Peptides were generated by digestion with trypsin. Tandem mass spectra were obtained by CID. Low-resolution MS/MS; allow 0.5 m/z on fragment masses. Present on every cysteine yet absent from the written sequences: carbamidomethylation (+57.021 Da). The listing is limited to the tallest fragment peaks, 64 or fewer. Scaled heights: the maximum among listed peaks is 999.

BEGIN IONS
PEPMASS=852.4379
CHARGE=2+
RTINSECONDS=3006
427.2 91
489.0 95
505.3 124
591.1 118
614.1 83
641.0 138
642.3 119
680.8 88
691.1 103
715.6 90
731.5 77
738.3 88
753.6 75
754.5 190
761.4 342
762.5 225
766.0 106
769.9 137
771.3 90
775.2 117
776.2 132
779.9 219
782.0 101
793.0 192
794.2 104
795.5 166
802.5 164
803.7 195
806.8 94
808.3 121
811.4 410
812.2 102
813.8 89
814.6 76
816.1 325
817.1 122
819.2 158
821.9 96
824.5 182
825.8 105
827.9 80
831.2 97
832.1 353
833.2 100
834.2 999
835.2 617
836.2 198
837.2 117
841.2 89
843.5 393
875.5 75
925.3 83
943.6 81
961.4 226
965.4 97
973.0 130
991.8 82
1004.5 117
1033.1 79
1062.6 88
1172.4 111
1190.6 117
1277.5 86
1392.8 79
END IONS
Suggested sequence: TPLDSQTSLGSEEVIK
Confidence: 0.90
PTMs: none; Formula: C72H122N18O29; Calculated monoisotopic mass: 1702.8625 Da; Error: -0.7 ppm; Share of listed intensity explained: 17%; Cleavages seen: 7 of 15; Neutral mass: 1702.861 Da; Residues the ladder does not order: T1-P2, S8-L9, G10-K16
Fragment matches:
427.2	b4
642.3	b6
753.6	y14++
761.4	y7
843.5	precursor-H2O++
943.6	b9
961.4	y9
1062.6	y10
1190.6	y11
1277.5	y12
1392.8	y13